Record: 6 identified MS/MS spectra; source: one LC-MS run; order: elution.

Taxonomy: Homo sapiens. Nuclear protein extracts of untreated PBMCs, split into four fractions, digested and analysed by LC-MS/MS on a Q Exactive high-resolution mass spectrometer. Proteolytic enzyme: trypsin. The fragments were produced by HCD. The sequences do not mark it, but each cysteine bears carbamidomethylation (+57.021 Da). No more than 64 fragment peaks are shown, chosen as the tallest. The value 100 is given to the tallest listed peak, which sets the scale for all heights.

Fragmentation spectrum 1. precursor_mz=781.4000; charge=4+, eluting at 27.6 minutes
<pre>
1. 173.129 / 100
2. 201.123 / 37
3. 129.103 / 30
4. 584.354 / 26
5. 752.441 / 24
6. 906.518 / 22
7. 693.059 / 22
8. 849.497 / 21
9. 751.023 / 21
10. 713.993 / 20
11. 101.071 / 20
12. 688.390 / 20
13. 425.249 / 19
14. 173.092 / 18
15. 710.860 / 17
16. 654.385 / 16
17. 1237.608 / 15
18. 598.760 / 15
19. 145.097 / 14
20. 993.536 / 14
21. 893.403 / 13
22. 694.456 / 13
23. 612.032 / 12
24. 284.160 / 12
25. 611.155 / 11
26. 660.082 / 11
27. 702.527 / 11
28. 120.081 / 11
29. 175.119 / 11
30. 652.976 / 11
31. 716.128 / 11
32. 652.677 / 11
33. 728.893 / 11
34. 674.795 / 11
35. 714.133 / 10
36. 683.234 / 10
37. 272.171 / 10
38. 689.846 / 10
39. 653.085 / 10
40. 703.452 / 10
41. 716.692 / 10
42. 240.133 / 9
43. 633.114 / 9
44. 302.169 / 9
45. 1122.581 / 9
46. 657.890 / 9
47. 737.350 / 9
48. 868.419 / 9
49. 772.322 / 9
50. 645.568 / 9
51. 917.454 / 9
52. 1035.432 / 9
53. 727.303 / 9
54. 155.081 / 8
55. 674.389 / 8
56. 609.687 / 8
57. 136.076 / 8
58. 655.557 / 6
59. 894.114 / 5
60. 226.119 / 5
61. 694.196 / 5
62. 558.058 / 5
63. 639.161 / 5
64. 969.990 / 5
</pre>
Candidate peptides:
1. TVTAAGAENIQQKTDEKVDESGPPAPSKPR as its M+1 isotope (prob. 0.90)
Theoretical neutral mass: 3120.5687 Da
Intensity explained: 39%
Bonds covered: 11 of 29
Source protein: Sister chromatid cohesion protein PDS5 homolog A (PDS5A, Q29RF7)
Measured neutral mass: 3121.571 Da (M+1 peak)
Marked peaks:
* 101.071 = immonium Q
* 173.129 = a2
* 175.119 = y1
* 201.123 = b2
* 272.171 = y2
* 284.160 = b3-H2O
* 302.169 = b3
* 425.249 = y8++
* 584.354 = y5
* 752.441 = y7
* 849.497 = y8
* 906.518 = y9
* 993.536 = y10
* 1122.581 = y11
* 1237.608 = y12

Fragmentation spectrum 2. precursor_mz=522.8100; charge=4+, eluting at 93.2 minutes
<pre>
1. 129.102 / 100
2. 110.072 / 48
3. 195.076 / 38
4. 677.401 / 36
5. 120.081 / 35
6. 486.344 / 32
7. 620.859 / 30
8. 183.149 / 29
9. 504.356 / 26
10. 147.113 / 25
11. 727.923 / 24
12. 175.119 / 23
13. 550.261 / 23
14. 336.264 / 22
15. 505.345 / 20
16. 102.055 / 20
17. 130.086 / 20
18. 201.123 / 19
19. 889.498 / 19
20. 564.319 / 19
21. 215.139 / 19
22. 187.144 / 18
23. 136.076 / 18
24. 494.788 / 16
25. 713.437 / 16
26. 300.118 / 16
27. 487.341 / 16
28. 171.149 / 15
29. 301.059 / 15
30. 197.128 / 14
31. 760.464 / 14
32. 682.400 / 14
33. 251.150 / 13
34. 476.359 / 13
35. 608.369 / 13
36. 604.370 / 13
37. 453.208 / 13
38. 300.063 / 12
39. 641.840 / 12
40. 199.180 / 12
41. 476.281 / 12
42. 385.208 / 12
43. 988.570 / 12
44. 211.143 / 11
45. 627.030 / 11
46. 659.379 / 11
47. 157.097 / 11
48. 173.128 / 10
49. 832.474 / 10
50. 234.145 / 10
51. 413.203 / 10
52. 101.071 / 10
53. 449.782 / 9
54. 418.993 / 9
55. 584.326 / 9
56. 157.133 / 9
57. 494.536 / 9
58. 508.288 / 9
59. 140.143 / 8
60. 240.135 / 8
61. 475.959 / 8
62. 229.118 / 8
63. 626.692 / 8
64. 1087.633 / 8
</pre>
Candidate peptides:
1. LPSDLHPIKVVEGVKELSK (prob. 0.90)
Theoretical neutral mass: 2087.1990 Da
Intensity explained: 43%
Bonds covered: 12 of 18
Source protein: DNA-directed RNA polymerase II subunit RPB1 (POLR2A, P24928)
Measured neutral mass: 2087.211 Da
Marked peaks:
* 102.055 = immonium E
* 110.072 = immonium H
* 129.102 = y1-H2O
* 130.086 = y1-NH3
* 147.113 = y1
* 183.149 = a2
* 211.143 = b2
* 234.145 = y2
* 300.118 = int(PSD)
* 385.208 = a4
* 413.203 = b4
* 453.208 = int(SDLH)
* 475.959 = y13+++
* 494.536 = y18++++
* 494.788 = y9++
* 550.261 = int(PSDLH)
* 604.370 = y5
* 608.369 = y11++
* 626.692 = y17+++
* 627.030 = y17+++ iso1
* 713.437 = y13++
* 760.464 = y7
* 889.498 = y8
* 988.570 = y9
* 1087.633 = y10

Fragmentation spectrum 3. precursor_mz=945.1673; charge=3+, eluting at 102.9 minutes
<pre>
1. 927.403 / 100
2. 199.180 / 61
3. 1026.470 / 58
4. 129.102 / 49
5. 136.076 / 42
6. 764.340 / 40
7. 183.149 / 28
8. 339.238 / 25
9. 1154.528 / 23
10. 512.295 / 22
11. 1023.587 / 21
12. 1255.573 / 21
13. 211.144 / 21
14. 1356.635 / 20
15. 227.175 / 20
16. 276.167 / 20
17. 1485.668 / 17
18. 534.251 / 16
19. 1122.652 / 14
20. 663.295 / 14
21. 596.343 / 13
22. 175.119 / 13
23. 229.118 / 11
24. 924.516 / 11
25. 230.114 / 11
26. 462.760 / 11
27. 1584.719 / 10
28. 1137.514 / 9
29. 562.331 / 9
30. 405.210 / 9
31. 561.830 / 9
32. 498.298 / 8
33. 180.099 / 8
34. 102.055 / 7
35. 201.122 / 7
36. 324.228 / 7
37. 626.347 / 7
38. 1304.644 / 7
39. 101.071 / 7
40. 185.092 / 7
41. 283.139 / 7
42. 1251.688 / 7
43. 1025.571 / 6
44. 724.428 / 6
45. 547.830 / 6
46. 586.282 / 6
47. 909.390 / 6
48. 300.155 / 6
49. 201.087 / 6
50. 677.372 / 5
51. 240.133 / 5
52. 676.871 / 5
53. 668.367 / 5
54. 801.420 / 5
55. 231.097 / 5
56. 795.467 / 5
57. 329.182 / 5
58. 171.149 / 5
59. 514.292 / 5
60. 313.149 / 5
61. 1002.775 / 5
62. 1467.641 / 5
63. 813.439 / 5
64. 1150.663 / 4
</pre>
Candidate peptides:
1. LLPLKGAEKAEVVETTQVYTEEETR (prob. 0.99)
Theoretical neutral mass: 2832.4757 Da
Intensity explained: 70%
Bonds covered: 15 of 24
Source protein: Plectin (PLEC, Q15149)
Measured neutral mass: 2832.480 Da
Marked peaks:
* 101.071 = immonium Q
* 102.055 = immonium E
* 136.076 = immonium Y
* 175.119 = y1
* 183.149 = int(LP-CO)
* 199.180 = a2
* 201.087 = int(AE)
* 201.122 = int(EV-CO)
* 211.144 = int(LP)
* 227.175 = b2
* 229.118 = int(EV)
* 230.114 = int(TQ)
* 231.097 = int(ET)
* 276.167 = y2
* 300.155 = int(AEV)
* 324.228 = b3
* 329.182 = int(AEK)
* 339.238 = int(PLK)
* 405.210 = y3
* 534.251 = y4
* 596.343 = int(PLKGAE)
* 663.295 = y5
* 764.340 = y6
* 909.390 = y7-H2O
* 927.403 = y7
* 1026.470 = y8
* 1137.514 = y9-NH3
* 1154.528 = y9
* 1255.573 = y10
* 1356.635 = y11
* 1467.641 = y12-H2O
* 1485.668 = y12
* 1584.719 = y13

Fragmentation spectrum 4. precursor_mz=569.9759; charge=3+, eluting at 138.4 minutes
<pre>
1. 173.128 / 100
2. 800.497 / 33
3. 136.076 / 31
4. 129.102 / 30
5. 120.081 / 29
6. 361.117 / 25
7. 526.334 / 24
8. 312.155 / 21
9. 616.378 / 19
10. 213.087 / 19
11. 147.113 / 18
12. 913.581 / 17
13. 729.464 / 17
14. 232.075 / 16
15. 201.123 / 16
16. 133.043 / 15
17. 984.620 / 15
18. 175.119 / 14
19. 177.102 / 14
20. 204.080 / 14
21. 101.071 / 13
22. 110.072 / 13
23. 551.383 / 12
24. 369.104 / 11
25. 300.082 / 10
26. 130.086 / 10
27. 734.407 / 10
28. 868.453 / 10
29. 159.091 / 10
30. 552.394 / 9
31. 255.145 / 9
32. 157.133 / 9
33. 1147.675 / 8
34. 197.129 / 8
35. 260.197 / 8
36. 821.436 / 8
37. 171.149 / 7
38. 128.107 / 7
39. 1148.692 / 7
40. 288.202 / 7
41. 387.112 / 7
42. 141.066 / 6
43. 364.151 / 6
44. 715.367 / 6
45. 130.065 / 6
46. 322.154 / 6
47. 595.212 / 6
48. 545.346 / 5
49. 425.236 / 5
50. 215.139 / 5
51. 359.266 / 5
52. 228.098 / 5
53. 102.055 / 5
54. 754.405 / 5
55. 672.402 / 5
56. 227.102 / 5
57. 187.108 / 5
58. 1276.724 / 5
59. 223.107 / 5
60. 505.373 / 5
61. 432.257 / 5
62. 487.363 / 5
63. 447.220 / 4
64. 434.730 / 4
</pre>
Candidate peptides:
1. TVCAEYAIALALREK (prob. 0.99)
Theoretical neutral mass: 1706.9025 Da
Intensity explained: 48%
Bonds covered: 11 of 14
Source protein: Exosome RNA helicase MTR4 (MTREX, P42285)
Measured neutral mass: 1706.906 Da
Marked peaks:
* 102.055 = immonium E
* 129.102 = y1-H2O
* 130.086 = y1-NH3
* 133.043 = immonium C(cam)
* 136.076 = immonium Y
* 147.113 = y1
* 173.128 = a2
* 201.123 = b2
* 361.117 = int(CAE)
* 364.151 = int(AEY)
* 432.257 = y3
* 545.346 = y4
* 616.378 = y5
* 729.464 = y6
* 754.405 = y13++
* 800.497 = y7
* 913.581 = y8
* 984.620 = y9
* 1147.675 = y10
* 1276.724 = y11

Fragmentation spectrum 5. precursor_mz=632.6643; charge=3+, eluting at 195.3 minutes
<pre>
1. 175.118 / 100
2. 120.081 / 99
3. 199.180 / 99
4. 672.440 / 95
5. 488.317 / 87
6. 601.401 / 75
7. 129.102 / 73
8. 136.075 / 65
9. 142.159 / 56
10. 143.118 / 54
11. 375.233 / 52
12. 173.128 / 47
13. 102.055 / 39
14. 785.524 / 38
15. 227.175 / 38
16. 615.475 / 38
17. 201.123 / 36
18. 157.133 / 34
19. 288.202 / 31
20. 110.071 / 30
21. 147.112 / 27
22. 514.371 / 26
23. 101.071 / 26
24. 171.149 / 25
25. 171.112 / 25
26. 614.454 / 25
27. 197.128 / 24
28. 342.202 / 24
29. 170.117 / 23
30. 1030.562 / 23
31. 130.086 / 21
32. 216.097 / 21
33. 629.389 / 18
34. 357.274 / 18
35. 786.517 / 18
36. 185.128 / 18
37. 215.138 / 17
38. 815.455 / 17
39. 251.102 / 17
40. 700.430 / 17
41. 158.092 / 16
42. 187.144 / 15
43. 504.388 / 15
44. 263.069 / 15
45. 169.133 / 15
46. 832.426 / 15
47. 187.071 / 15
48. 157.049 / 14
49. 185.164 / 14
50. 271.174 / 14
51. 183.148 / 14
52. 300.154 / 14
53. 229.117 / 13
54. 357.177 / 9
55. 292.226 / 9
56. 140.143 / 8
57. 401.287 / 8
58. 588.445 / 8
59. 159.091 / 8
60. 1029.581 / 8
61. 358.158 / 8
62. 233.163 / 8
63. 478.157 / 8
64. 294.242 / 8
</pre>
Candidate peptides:
1. IIDYSQM(ox)DELALLSLR (prob. 0.99)
Theoretical neutral mass: 1894.9710 Da
Intensity explained: 43%
Bonds covered: 10 of 15
Source protein: Protein RRP5 homolog (PDCD11, Q14690)
Measured neutral mass: 1894.971 Da
Marked peaks:
* 101.071 = immonium Q
* 102.055 = immonium E
* 136.075 = immonium Y
* 158.092 = y1-NH3
* 175.118 = y1
* 199.180 = a2
* 227.175 = b2
* 271.174 = y2-NH3
* 288.202 = y2
* 342.202 = b3
* 358.158 = int(DEL)
* 375.233 = y3
* 478.157 = int(SQM(ox)D)
* 488.317 = y4
* 601.401 = y5
* 672.440 = y6
* 785.524 = y7
* 1029.581 = y9

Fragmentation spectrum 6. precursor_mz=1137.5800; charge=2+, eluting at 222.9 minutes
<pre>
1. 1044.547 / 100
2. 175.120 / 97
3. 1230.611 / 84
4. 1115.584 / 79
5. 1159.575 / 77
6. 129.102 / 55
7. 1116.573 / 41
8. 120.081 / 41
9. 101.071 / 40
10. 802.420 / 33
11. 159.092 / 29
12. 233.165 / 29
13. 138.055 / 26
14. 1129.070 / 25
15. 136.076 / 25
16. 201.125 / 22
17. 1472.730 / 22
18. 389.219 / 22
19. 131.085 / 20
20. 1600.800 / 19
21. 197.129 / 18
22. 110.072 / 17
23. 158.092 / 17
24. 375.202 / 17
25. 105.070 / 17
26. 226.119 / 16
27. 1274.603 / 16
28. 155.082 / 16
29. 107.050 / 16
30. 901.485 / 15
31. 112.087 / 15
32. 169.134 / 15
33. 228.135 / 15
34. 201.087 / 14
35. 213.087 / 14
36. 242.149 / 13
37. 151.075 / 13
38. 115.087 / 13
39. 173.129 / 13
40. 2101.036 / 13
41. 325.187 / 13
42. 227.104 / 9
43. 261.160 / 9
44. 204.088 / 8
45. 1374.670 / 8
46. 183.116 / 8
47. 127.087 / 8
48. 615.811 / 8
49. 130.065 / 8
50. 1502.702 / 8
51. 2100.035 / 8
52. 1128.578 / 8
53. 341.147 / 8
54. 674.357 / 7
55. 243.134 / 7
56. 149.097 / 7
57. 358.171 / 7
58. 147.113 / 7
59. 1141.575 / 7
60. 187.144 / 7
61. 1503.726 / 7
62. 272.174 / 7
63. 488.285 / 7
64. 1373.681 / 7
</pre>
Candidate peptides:
1. LFQLNREVDDLEQWIAER (prob. 0.99)
Theoretical neutral mass: 2273.1440 Da
Intensity explained: 66%
Bonds covered: 12 of 17
Source protein: Spectrin beta chain, non-erythrocytic 1 (SPTBN1, Q01082)
Measured neutral mass: 2273.145 Da
Marked peaks:
* 101.071 = immonium Q
* 112.087 = immonium R-NH3
* 120.081 = immonium F
* 158.092 = y1-NH3
* 159.092 = immonium W
* 175.120 = y1
* 201.087 = int(AE)
* 228.135 = int(LN)
* 233.165 = a2
* 242.149 = int(QL)
* 243.134 = int(LE)
* 261.160 = b2
* 358.171 = y3-NH3
* 375.202 = y3
* 389.219 = b3
* 488.285 = y4
* 615.811 = b10++
* 674.357 = y5
* 802.420 = y6
* 901.485 = b7
* 1044.547 = y8
* 1115.584 = b9
* 1128.578 = p-H2O++
* 1129.070 = p-NH3++
* 1141.575 = y9-H2O
* 1159.575 = y9
* 1230.611 = b10
* 1274.603 = y10
* 1373.681 = y11
* 1472.730 = b12
* 1502.702 = y12
* 1600.800 = b13
* 2100.035 = b17
* 2101.036 = b17 iso1